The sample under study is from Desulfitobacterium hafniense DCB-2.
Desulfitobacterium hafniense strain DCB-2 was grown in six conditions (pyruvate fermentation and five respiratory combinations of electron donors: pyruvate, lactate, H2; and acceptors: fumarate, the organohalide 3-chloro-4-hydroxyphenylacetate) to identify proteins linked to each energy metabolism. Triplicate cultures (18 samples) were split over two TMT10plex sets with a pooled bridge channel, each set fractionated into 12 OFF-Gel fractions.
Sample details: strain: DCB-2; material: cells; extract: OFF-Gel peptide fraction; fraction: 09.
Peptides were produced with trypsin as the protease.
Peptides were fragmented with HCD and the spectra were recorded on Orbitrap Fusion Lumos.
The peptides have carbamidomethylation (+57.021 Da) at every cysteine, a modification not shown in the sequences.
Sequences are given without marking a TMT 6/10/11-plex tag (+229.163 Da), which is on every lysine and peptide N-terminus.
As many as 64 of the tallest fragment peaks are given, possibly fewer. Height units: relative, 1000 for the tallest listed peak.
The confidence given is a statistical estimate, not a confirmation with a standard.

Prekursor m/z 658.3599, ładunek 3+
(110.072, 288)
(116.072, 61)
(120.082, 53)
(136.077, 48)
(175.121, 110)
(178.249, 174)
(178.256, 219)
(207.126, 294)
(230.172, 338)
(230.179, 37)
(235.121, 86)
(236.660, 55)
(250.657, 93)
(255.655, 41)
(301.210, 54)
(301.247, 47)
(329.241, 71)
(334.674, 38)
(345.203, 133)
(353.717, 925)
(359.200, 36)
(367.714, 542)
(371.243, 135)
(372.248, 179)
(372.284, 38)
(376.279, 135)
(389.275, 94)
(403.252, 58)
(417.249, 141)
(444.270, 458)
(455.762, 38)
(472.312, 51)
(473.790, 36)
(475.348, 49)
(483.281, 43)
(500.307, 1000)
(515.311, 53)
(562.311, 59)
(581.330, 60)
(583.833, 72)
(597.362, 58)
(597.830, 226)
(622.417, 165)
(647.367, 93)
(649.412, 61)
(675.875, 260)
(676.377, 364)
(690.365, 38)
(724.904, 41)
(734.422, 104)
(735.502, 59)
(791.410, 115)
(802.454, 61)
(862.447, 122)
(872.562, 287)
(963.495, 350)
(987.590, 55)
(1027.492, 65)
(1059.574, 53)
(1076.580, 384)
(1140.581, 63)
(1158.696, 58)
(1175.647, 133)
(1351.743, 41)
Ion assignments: y1 +R = 175.121; y9 = 1027.492; y10 +I = 1140.581; b1 +A = 301.210; b2 +A = 372.248; b3 +Q = 500.307; b4 +P = 597.362; b5 +H = 734.422; b5 2+ = 367.714; b6 2+ +V = 417.249; b7 2+ +I = 473.790; y3-CH4SO = 371.243; y6-CH4SO = 690.365; y7-CH4SO = 791.410; y8-CH4SO = 862.447; y9-CH4SO = 963.495; y10-CH4SO = 1076.580; y11-CH4SO = 1175.647; b3-NH3 = 483.281; b5-NH3 2+ = 359.200; b8-H2O 2+ = 515.311; a3 = 472.312; immonium H = 110.072; immonium F = 120.082; tag ion = 230.172
Peptide: AAQPHVITATFGDM(+15.99)IR
Conf.: very high
Chemical formula: C84[13C]4H142N23[15N]O25S; Calculated monoisotopic mass: 1972.0403 Da; Mass error: +8.9 ppm; Protein: Hydrogenase expression/formation protein HypD (Dhaf_3634, B8FQW4); Position in protein: 82-97; Protein's organism: Desulfitobacterium hafniense; Neutral mass: 1972.058 Da